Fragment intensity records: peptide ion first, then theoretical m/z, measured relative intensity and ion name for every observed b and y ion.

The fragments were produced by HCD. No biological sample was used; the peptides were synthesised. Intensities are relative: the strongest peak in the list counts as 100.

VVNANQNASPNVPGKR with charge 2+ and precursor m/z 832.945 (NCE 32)
175.119 : 15 "y1"
199.144 : 12 "b2"
313.187 : 26 "b3"
360.235 : 4 "y3"
384.224 : 10 "b4"
457.288 : 100 "y4"
498.267 : 7 "b5"
556.357 : 6 "y5"
626.326 : 5 "b6"
641.337 : 9 "y12^2+"
676.855 : 6 "y13^2+"
733.877 : 29 "y14^2+"
740.369 : 4 "b7"
767.452 : 57 "y7"
783.411 : 7 "y15^2+"
811.406 : 7 "b8"
854.484 : 36 "y8"
925.521 : 28 "y9"
1039.564 : 36 "y10"
1167.623 : 19 "y11"
1208.602 : 7 "b12"
1281.666 : 21 "y12"
1352.703 : 9 "y13"
1466.746 : 8 "y14"

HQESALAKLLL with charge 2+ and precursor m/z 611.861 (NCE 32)
132.102 : 2 "y1"
245.186 : 14 "y2"
266.125 : 32 "b2"
333.664 : 1 "b6^2+"
358.270 : 2 "y3"
369.182 : 2 "b7^2+"
395.167 : 7 "b3"
433.230 : 5 "b8^2+"
482.199 : 3 "b4"
486.365 : 8 "y4"
489.772 : 100 "b9^2+"
543.332 : 2 "y10^2+"
546.314 : 44 "b10^2+"
553.237 : 13 "b5"
557.402 : 5 "y5"
666.321 : 36 "b6"
670.486 : 2 "y6"
737.358 : 80 "b7"
741.523 : 1 "y7"
828.555 : 4 "y8"
865.453 : 26 "b8"
957.598 : 8 "y9"
978.537 : 7 "b9"
1085.656 : 4 "y10"

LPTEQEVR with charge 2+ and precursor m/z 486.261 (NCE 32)
175.119 : 8 "y1"
211.144 : 7 "b2"
274.187 : 17 "y2"
381.193 : 1 "y6^2+"
403.230 : 6 "y3"
429.719 : 100 "y7^2+"
441.234 : 1 "b4"
531.289 : 20 "y4"
660.331 : 37 "y5"
698.336 : 1 "b6"
761.379 : 85 "y6"
858.432 : 39 "y7"

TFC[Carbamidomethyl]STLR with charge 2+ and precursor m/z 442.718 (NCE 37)
175.119 : 33 "y1"
249.123 : 7 "b2"
288.203 : 7 "y2"
318.660 : 2 "y5^2+"
389.251 : 10 "y3"
476.283 : 44 "y4"
636.313 : 100 "y5"
783.382 : 8 "y6"

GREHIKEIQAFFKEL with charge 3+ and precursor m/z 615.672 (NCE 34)
132.102 : 51 "y1"
214.130 : 6 "b2"
240.619 : 9 "b4^2+"
261.145 : 23 "y2"
297.161 : 8 "b5^2+"
343.172 : 9 "b3"
361.209 : 32 "b6^2+"
389.239 : 38 "y3"
425.730 : 79 "b7^2+"
480.231 : 100 "b4"
482.272 : 38 "b8^2+"
536.308 : 19 "y4"
546.301 : 19 "b9^2+"
581.820 : 32 "b10^2+"
593.315 : 100 "b5"
655.354 : 51 "b11^2+"
683.376 : 9 "y5"
721.410 : 32 "b6"
728.888 : 25 "b12^2+"
754.413 : 8 "y6"
792.936 : 8 "b13^2+"
850.453 : 23 "b7"
1309.701 : 9 "b11"